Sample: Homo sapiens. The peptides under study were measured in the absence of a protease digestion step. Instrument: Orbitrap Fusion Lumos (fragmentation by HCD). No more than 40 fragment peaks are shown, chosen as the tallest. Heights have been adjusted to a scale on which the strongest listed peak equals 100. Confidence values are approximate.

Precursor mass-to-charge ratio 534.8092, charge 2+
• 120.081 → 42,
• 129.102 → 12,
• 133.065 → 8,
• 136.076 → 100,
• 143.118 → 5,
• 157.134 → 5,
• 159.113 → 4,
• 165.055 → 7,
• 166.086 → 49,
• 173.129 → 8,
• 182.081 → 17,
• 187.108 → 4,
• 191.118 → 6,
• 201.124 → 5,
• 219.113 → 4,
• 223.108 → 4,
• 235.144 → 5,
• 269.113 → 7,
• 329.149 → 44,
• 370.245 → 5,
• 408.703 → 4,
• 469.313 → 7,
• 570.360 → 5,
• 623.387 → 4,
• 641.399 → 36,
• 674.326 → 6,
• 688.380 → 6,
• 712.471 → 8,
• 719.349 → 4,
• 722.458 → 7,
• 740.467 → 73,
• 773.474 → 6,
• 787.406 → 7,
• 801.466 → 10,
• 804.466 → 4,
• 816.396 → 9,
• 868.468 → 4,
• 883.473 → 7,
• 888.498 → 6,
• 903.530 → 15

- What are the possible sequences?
  KQIVTAVYF (confident, 99%)

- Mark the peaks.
  immonium Y (136.076), b(7) (740.467), y(1) (166.086), y(2) (329.149), immonium F (120.081), b(6) (641.399), b(8) (903.530), a(7) (712.471), int. VT-CO (173.129), b(7)-H2O (722.458), b(4) (469.313), int. VT (201.124), b(3) (370.245), b(5) (570.360), b(6)-H2O (623.387)
Probable second peptide in the scan: SVMRLTISY/2 at m/z 535.29, with y(1) (182.081), b(2) (187.108), y(2) (269.113), b(6) (688.380), b(7) (801.466), y(7) (883.473), b(8) (888.498)